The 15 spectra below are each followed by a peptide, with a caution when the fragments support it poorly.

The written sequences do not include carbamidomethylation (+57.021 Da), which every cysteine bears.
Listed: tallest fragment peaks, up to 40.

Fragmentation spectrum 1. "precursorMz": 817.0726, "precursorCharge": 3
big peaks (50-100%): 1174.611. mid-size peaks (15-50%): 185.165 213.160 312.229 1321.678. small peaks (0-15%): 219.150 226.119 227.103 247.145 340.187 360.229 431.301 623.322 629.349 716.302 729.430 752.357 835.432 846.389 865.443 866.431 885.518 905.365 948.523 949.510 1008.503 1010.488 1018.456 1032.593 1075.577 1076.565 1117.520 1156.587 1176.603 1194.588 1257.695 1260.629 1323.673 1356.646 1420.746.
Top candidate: not identified

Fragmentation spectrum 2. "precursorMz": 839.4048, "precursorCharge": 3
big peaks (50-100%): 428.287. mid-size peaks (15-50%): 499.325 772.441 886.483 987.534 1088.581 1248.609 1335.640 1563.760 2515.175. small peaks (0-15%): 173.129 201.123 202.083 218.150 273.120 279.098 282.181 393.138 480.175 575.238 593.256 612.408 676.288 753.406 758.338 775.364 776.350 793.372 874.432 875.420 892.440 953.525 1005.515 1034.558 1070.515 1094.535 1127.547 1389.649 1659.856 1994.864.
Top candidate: unidentified

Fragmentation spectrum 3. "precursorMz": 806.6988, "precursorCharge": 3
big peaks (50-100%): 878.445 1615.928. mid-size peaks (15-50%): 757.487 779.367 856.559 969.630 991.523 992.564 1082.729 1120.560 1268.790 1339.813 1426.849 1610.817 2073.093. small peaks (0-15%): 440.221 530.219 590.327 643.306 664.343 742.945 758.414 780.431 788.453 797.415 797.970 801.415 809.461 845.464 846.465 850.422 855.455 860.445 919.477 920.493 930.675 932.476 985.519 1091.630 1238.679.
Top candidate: no peptide assigned

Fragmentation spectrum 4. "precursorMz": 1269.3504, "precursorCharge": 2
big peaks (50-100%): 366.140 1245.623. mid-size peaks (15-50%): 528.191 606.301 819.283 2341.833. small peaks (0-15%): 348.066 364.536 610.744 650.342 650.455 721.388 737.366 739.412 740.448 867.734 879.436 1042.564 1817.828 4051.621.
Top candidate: unassigned

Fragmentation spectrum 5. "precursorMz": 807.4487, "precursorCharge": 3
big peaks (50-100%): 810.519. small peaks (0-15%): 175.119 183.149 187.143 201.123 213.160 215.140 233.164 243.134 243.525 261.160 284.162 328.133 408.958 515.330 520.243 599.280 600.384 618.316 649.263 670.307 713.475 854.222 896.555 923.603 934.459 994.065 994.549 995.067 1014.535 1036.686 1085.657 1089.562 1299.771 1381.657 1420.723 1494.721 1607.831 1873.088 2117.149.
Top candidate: unassigned

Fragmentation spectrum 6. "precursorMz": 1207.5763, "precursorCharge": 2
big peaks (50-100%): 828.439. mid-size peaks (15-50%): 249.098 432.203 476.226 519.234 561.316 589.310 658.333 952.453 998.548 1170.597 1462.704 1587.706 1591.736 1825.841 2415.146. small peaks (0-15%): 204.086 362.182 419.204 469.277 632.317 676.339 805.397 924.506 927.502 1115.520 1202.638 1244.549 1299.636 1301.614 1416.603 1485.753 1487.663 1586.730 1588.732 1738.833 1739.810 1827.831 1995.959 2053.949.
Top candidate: [Gln->pyro-Glu]-QHLGGISFEYEGDAVPVLSPCR
ID confidence: 0.99
Molecular formula: C107H160N28O34S | Theoretical neutral mass: 2413.1372 Da | Explained intensity: 80% | Stretches of unproven order: Q1-H2, G12-D13, P16-V17, P20-R22
Assigned peaks:
mz,ion
828.439,y7
1825.841,y16
476.226,b5
1462.704,y13
561.316,a6
1591.736,y14
519.234,y4
1170.597,y11
952.453,b9
589.310,b6
998.548,y9
432.203,y3
658.333,b7-H2O
249.098,b2
632.317,y5
1299.636,y12
1586.730,b15
1244.549,b11
1487.663,b14
362.182,b3
1416.603,b13
419.204,b4
805.397,b8-H2O
927.502,y8
1115.520,b10
1738.833,y15
676.339,b7
1995.959,y18

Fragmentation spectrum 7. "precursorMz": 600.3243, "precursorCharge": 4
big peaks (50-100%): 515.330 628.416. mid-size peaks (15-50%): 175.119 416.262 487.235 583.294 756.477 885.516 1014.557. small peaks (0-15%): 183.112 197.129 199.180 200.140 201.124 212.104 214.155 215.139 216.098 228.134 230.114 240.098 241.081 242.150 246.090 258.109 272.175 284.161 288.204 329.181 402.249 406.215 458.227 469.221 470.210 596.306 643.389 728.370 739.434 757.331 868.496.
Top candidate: QLMNLQTQVTNLEEQIVQLR
ID confidence: 0.99
Molecular formula: C102H176N30O34S | Theoretical neutral mass: 2397.2686 Da | Explained intensity: 89% | Stretches of unproven order: Q1-L2, M3-N4, L5-Q6, T7-L12
Assigned peaks:
mz,ion
515.330,y4
628.416,y5
416.262,y3
885.516,y7
756.477,y6
1014.557,y8
175.119,y1
487.235,b4
583.294,b5-NH3
288.204,y2
201.124,int VT
230.114,int QT
228.134,int NL
242.150,b2
200.140,int NL-CO
240.098,int EQ-H2O
216.098,int TN
728.370,b6
470.210,b4-NH3
246.090,int MN
214.155,a2
329.181,int TQV
183.112,int VT-H2O
868.496,y7-NH3
212.104,int QT-H2O
258.109,int EQ
458.227,int TNLE
469.221,b4-H2O

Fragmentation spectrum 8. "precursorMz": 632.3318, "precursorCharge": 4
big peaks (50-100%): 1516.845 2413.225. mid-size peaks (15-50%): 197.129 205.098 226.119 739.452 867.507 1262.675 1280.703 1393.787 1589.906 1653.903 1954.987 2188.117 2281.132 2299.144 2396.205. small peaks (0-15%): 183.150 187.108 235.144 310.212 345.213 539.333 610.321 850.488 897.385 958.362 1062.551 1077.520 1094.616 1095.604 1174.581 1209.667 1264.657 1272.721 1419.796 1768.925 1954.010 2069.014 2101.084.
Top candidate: LPQSFNADHPFLFFIRHNPTK
ID confidence: 0.99
Molecular formula: C120H172N32O29 | Theoretical neutral mass: 2525.2968 Da | Explained intensity: 49% | Stretches of unproven order: P2-Q3, N6-A7, L12-N18, P19-K21
Assigned peaks:
mz,ion
2413.225,y20
1516.845,y12
2299.144,y19-NH3
2396.205,y20-NH3
2188.117,y18
1653.903,y13
226.119,int PQ
345.213,y3
1272.721,y10
1954.010,y16
1419.796,y11
2101.084,y17
183.150,a2
1768.925,y14

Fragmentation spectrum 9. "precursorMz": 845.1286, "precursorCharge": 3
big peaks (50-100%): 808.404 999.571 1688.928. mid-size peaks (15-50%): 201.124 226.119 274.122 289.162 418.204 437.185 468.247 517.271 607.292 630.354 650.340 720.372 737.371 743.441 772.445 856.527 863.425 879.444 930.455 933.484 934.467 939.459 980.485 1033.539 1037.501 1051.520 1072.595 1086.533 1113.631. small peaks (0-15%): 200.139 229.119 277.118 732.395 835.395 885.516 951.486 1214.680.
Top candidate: QVFVSYNLPVTDSNLLLLVENR
ID confidence: 0.90
Molecular formula: C115H185N29O35 | Theoretical neutral mass: 2532.3588 Da | Explained intensity: 22% | Stretches of unproven order: Q1-L8, P9-L15, N21-R22
Assigned peaks:
mz,ion
743.441,y6
856.527,y7
630.354,y5
517.271,y4
418.204,y3
289.162,y2
933.484,b8-H2O
934.467,b8-NH3
200.139,a2
951.486,b8

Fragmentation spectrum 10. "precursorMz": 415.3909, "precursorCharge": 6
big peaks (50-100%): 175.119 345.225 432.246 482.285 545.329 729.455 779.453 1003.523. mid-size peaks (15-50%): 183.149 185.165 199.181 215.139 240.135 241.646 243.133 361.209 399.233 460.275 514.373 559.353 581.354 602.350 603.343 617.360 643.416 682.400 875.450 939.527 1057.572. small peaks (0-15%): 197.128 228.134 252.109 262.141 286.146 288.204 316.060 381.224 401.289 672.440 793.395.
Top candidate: VQQLLHAHTFGPQHNPTVHGLR
ID confidence: 0.90
Molecular formula: C111H171N37O29 | Theoretical neutral mass: 2486.3043 Da | Explained intensity: 42% | Stretches of unproven order: V1-Q2, Q3-N15
Assigned peaks:
mz,ion
779.453,y7
1003.523,b18++
345.225,y3
175.119,y1
482.285,y4
581.354,y5
1057.572,y19-H2O++
241.646,y4++
682.400,y6
381.224,y7-H2O++
288.204,y2
252.109,int HN
228.134,b2

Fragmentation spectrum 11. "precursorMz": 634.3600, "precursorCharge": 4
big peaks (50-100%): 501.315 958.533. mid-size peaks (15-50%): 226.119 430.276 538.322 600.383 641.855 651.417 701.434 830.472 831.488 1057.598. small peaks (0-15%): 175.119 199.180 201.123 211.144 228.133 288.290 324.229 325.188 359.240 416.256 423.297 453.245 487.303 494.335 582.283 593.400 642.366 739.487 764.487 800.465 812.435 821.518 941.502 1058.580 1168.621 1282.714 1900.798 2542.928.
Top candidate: GLPLLVDLLGSSSPQVQETVAAALR
ID confidence: 0.99
Molecular formula: C112H192N30O36 | Theoretical neutral mass: 2533.4116 Da | Explained intensity: 78% | Stretches of unproven order: G1-L5, D7-L8, L9-S13, P14-Q15, A23-L24
Assigned peaks:
mz,ion
501.315,y5
958.533,y9
830.472,y8
701.434,y7
600.383,y6
641.855,y12++
226.119,int PQ
430.276,y4
538.322,int PLLVD
1057.598,y10
228.133,int QV
175.119,y1
821.518,b8
359.240,y3
1282.714,y12
211.144,int LP
201.123,int TV
941.502,y9-NH3
324.229,int LPL
1168.621,y11-NH3
494.335,b5
325.188,int PQV
453.245,int PQVQ
423.297,int PLLV
593.400,b6

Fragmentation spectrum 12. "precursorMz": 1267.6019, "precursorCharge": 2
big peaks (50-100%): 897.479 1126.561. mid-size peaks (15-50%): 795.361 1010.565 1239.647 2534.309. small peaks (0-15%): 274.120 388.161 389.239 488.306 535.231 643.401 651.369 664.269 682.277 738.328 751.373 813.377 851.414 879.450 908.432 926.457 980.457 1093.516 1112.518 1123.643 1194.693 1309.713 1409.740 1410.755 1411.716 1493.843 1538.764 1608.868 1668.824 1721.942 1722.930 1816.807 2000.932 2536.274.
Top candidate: SWNFGQFEEGILPACFYVLEK
ID confidence: 0.99
Molecular formula: C120H168N26O33S | Theoretical neutral mass: 2533.1988 Da | Explained intensity: 30% | Stretches of unproven order: S1-W2, G5-E8, G10-I11, P13-F16, L19-K21
Assigned peaks:
mz,ion
1126.561,y9
1239.647,y10
274.120,b2
1538.764,y13
738.328,int PACFYV
1410.755,y12 isotope
1409.740,y12
535.231,b4
651.369,y5
388.161,b3
389.239,y3
488.306,y4

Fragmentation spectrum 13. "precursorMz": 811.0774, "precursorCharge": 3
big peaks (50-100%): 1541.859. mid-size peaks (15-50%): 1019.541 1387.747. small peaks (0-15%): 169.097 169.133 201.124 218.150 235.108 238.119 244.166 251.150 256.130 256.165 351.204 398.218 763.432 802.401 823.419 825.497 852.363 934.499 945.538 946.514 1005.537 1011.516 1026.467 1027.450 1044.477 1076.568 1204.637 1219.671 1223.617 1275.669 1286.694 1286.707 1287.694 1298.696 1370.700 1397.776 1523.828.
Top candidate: CSGPGLNTTGVPASLPVEFTIDAK
ID confidence: 0.60
Could also be: none of these (confidence 0.40)
Assigned peaks:
mz,ion
1019.541,y9
1387.747,y13
1044.477,b11
238.119,int PAS-H2O
256.130,int PAS
823.419,y7
1026.467,b11-H2O
1027.450,b11-NH3
218.150,y2
201.124,y2-NH3

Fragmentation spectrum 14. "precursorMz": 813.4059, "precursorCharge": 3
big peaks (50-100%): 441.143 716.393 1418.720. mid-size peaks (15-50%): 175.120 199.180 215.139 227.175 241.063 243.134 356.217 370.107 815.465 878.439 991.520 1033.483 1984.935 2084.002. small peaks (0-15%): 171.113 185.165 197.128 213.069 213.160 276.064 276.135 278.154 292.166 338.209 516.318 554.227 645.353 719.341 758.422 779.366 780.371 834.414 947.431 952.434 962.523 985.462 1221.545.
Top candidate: LIFPYLELDLHSYDLGMENR
ID confidence: 0.60
Could also be: none of these (confidence 0.40)
Assigned peaks:
mz,ion
175.120,y1
199.180,a2
227.175,b2
1221.545,y10
719.341,y6

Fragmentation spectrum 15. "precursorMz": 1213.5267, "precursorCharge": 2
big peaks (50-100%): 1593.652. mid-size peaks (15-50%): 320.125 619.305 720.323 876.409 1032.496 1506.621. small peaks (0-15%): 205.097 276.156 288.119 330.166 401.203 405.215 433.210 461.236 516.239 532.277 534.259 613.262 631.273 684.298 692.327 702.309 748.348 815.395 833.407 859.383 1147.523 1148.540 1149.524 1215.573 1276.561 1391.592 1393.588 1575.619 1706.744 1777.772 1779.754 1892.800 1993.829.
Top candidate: GFDLTDAISDDEDGVQESAGQEK
ID confidence: 0.99
Molecular formula: C99H152N26O45 | Theoretical neutral mass: 2425.0405 Da | Explained intensity: 91% | Stretches of unproven order: G1-F2, G14-V15, G20-Q21, E22-K23
Assigned peaks:
mz,ion
1593.652,y15
1032.496,y10
619.305,y6
320.125,b3
1506.621,y14
876.409,y8
720.323,b7
461.236,y4
748.348,y7
702.309,b7-H2O
1391.592,y13
1777.772,y17
1892.800,y18
532.277,y5
1276.561,y12
833.407,b8
1706.744,y16
815.395,b8-H2O
859.383,y8-NH3
1993.829,y19
1147.523,y11
631.273,b6-H2O
433.210,b4
534.259,b5
330.166,int DLT
288.119,int TDA
205.097,b2
401.203,int LTDA
692.327,a7
405.215,a4
276.156,y2

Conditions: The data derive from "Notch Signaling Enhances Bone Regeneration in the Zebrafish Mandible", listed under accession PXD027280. The material is from Danio rerio. Enzyme: trypsin. Acquisition was done on Q Exactive HF. Peaks come from MaxQuant's processed lists, in which most multiply charged fragments are given as 1+.